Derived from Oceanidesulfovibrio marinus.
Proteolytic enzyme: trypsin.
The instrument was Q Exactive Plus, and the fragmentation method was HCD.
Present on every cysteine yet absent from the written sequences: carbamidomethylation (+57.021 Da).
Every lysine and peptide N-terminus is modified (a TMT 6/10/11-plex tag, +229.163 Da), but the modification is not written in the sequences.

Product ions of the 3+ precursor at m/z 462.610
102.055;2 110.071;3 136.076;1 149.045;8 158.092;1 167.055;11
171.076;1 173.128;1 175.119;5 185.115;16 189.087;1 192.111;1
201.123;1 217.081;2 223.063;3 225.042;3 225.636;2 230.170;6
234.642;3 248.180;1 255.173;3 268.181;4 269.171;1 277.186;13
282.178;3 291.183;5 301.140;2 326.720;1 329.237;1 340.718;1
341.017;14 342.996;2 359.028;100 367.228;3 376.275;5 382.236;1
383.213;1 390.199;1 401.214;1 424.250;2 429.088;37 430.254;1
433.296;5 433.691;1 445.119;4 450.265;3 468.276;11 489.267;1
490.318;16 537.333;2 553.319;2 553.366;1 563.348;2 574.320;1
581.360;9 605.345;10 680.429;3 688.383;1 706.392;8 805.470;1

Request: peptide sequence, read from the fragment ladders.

Precursor m/z = 462.610, charge = 3+, neutral mass = 1384.808 Da.

y series, reading in from the C-terminus, initial value water plus a proton (19.018):
y1 376.275: +357.257 = K(+229.16)
y2 433.296: +57.021 = G
y3 490.318: +57.022 = G
y4 605.345: +115.027 = tentatively D
y5 706.392: +101.047 = T
Mass difference, last y ion to MH+: 679.42 = a gap (residues unknown)

b series, read from the N-terminus, starting from a proton (1.007):
b1 367.228: +366.221 = H with the terminal +229.16
b2 468.276: +101.048 = T
b3 581.360: +113.084 = L/I
b4 680.429: +99.069 = V

Putting the steps together: HTLVT<115.027>GGK. This is not a full sequence. Mass does not tell L from I, so L stands for either.

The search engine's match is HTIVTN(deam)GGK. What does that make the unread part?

The gap of 115.027 is N(deam), calculated 115.027.
Total: 1384.808 Da calculated, 1384.808 Da from the precursor.

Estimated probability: 0.99
Interpreted peaks: 110.071: imm H, 225.636: b2-H2O(2+), 230.170: intact tag, 234.642: b2(2+), 282.178: b3-H2O(2+), 291.183: b3(2+), 340.718: b4(2+), 367.228: b1, 376.275: y1, 382.236: b5-H2O(2+), 433.296: y2, 450.265: b2-H2O, 468.276: b2, 490.318: y3, 553.366: a3, 563.348: b3-H2O, 581.360: b3, 605.345: y4, 680.429: b4, 688.383: y5-H2O, 706.392: y5